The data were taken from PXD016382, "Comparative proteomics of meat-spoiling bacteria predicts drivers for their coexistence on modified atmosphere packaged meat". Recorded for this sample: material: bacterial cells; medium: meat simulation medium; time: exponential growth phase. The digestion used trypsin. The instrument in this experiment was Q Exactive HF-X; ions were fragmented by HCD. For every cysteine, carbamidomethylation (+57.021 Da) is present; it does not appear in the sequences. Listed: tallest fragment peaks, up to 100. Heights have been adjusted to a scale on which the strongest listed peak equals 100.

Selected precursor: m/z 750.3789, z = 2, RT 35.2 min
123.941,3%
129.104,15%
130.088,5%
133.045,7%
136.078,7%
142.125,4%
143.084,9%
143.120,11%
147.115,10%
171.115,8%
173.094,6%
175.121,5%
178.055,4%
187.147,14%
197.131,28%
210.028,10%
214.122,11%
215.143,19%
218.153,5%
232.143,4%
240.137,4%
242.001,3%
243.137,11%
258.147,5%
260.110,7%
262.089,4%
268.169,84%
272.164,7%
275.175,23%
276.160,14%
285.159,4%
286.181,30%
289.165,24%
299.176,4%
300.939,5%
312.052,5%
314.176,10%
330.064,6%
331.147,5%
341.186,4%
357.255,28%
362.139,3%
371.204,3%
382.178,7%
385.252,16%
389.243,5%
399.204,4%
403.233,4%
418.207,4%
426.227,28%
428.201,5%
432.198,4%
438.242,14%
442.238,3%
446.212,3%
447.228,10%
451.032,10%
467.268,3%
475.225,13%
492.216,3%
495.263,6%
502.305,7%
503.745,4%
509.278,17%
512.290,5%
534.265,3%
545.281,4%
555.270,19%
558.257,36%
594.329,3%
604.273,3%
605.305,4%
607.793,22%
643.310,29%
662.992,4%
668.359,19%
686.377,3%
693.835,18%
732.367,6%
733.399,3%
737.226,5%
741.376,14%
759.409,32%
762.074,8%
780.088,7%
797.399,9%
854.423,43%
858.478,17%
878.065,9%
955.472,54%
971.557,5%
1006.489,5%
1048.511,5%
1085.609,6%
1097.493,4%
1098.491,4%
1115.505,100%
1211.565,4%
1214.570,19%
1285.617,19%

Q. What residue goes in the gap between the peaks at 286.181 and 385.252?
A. The peaks are 99.071 apart, matching valine (V) with residue mass 99.068.

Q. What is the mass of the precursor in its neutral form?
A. That works out to 1498.743 Da: (m/z − 1.00728) × 2.

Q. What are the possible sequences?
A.
1. LTAVCTGELEHGGR (99%)

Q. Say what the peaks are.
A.
imm(C(cam)) 133.045
AV-28 internal 143.120
AV internal 171.115
TA internal 173.094
y1 175.121
a2 187.147
b2-18 197.131
b2 215.143
y2 232.143
EL internal 243.137
VC internal 260.110
CT internal 262.089
b3-18 268.169
TAV internal 272.164
b3 286.181
y3 289.165
AVC internal 331.147
a4 357.255
b4 385.252
y7^2 399.204
y4 426.227
TAVC internal 432.198
b5 545.281
y5 555.270
y10^2 558.257
y11^2 607.793
y12^2 643.310
y6 668.359
y13^2 693.835
precursor-18^2 741.376
y7 797.399
y8 854.423
y9 955.472
y10-18 1097.493
y10-17 1098.491
y10 1115.505
y11 1214.570
y12 1285.617

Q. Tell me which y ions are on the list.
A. y1, y2, y3, y4, y5, y6, y7, y8, y9, y10, y11, y12 and y13.

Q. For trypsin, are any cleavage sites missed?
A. Zero missed sites.

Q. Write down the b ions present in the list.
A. b2, b3, b4 and b5.